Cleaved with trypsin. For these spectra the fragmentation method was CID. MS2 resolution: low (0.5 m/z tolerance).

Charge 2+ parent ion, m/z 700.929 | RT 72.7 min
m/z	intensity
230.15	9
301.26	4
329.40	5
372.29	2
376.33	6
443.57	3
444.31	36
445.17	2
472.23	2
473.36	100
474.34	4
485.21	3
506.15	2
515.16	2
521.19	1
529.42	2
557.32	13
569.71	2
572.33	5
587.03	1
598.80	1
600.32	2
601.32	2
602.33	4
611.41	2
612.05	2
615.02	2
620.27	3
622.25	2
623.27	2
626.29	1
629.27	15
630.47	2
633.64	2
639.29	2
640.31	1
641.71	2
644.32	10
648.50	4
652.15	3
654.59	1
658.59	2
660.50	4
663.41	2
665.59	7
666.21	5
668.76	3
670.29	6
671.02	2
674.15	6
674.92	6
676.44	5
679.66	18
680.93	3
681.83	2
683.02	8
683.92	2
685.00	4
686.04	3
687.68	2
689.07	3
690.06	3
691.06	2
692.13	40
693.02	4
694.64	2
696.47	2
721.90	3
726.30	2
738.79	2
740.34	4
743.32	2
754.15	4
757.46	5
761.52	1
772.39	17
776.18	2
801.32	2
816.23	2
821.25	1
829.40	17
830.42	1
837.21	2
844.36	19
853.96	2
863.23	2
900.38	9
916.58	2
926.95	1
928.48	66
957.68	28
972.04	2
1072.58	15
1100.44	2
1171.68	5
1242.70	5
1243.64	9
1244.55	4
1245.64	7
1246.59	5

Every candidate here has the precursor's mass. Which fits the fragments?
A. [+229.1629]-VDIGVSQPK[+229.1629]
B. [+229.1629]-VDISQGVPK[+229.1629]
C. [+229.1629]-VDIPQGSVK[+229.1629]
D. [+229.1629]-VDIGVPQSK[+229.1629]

Answer B: [+229.1629]-VDISQGVPK[+229.1629].

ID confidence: 0.99
Peaks accounted for:
a1 301.26
y1 376.33
b2 444.31
b2 iso1 445.17
y2 473.36
y2 iso1 474.34
a3 529.42
b3 557.32
y3 572.33
y4 629.27
b4 644.32
precursor-H2O^2+ 692.13
y5-NH3 740.34
y5 757.46
b5 772.39
b6 829.40
b6 iso1 830.42
y6 844.36
b7 928.48
y7 957.68
y8 1072.58